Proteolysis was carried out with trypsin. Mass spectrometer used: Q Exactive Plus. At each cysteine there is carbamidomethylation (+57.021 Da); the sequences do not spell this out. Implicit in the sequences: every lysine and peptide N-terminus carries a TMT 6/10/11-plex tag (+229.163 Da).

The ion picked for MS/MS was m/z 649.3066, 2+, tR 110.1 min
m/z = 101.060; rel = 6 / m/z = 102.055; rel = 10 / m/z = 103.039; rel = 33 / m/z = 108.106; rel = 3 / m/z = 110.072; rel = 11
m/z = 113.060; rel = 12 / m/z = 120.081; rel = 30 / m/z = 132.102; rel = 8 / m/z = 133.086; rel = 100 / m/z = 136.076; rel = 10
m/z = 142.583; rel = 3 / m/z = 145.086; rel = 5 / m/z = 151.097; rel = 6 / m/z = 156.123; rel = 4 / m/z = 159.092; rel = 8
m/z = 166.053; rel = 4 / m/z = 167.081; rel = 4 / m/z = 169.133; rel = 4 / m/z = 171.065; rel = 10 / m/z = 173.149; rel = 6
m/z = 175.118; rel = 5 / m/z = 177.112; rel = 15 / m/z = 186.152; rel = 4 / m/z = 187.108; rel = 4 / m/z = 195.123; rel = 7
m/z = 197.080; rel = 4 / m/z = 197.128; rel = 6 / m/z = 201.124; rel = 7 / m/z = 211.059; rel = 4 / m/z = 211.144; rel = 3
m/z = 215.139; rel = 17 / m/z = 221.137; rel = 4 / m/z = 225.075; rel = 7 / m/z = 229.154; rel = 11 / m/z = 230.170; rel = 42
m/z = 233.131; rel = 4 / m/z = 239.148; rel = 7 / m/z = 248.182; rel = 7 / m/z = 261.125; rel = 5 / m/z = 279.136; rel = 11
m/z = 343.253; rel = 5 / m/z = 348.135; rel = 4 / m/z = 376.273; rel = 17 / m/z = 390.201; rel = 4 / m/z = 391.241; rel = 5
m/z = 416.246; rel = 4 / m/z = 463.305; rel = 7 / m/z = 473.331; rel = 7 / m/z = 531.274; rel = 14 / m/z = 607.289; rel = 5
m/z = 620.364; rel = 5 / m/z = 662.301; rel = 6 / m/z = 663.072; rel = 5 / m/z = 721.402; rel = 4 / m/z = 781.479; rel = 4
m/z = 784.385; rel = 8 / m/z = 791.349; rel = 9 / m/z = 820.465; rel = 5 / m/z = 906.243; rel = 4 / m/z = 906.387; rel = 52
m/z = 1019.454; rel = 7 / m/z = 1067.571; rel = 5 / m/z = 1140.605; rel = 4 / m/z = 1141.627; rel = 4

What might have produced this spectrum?
WDMEDIM[+15.9949]L
Posterior probability: 99%
Competing matches: none in contention

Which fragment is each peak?
906.387 = b5; 230.170 = intact tag; 215.139 = y2-CH4SO; 531.274 = b2; 279.136 = y2; 102.055 = immonium E; 791.349 = b4; 159.092 = immonium W; 132.102 = y1; 1019.454 = b6; 662.301 = b3; 261.125 = y2-H2O; 416.246 = b1